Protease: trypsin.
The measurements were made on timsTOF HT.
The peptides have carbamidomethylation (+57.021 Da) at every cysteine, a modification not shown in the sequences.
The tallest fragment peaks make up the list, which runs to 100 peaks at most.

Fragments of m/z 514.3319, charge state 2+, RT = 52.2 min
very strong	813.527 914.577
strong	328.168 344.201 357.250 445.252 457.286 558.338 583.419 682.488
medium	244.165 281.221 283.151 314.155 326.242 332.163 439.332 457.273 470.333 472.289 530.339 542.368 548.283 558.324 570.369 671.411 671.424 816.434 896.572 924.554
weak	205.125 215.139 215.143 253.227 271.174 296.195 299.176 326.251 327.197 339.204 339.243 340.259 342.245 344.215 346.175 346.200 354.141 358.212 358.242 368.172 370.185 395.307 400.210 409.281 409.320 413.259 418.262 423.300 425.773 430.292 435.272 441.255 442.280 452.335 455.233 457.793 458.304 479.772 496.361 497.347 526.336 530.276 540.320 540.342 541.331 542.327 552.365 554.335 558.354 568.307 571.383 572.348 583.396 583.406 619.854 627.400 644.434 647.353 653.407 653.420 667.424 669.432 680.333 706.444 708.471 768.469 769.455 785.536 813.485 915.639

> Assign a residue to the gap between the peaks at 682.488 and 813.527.
The difference is 131.039, which corresponds to methionine (M), residue mass 131.040.

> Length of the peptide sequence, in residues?
The peptide is 9 residues long.

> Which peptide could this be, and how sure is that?
ITMVLILPK 0.99

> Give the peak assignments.
244.17 (y2) | 357.25 (y3) | 470.33 (y4) | 583.42 (y5) | 682.49 (y6) | 813.53 (y7) | 914.58 (y8) | 457.79 (y8^2) | 215.14 (b2) | 346.18 (b3) | 445.25 (b4) | 558.34 (b5) | 671.41 (b6) | 896.57 (y8-H2O) | 328.17 (b3-H2O) | 540.32 (b5-H2O) | 653.41 (b6-H2O) | 530.34 (a5) | 314.16 (TMV-H2O internal) | 326.24 (VLI internal) | 332.16 (TMV internal) | 340.26 (LIL internal) | 344.20 (MVL internal) | 439.33 (VLIL internal) | 457.29 (MVLI internal)

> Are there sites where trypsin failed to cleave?
No.